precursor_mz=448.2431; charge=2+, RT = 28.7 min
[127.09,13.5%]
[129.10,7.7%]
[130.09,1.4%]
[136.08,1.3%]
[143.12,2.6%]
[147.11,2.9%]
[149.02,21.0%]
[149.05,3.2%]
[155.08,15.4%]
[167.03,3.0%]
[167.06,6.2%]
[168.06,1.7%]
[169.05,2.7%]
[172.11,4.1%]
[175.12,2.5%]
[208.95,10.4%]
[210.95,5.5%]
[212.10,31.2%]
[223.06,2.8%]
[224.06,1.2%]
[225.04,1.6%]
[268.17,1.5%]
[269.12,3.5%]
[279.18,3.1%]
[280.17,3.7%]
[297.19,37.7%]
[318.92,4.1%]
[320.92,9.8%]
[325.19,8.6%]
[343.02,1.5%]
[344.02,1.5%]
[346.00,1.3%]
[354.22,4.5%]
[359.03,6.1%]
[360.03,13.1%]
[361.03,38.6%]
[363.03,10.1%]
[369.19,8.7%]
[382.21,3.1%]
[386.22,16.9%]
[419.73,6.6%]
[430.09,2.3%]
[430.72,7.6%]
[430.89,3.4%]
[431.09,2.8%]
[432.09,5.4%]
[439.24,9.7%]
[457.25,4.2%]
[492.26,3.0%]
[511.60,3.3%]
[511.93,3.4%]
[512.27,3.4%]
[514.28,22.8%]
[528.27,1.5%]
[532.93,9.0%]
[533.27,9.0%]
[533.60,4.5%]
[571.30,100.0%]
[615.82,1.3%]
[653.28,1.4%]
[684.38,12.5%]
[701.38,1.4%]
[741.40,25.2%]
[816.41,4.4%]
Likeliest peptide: GPGLGGAPGGR (99%)
Elemental formula: C37H62N14O12
Explained intensity: 56%
Source protein: MAP kinase-activated protein kinase 3 (MAPKAPK3, Q16644)
Protein positions: 21-31
Species: Homo sapiens
Neutral mass: 894.472 Da
Interpreted peaks:
a2 127.09
b2 155.08
y1 175.12
b3 212.10
internal PGL 268.17
a4 297.19
b4 325.19
a5 354.22
y4-NH3 369.19
b5 382.21
y4 386.22
y10++ 419.73
y5 457.25
b7-H2O 492.26
y6 514.28
y7 571.30
y8 684.38
y9 741.40

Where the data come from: The sample originates from Homo sapiens. The data were collected using HCD fragmentation.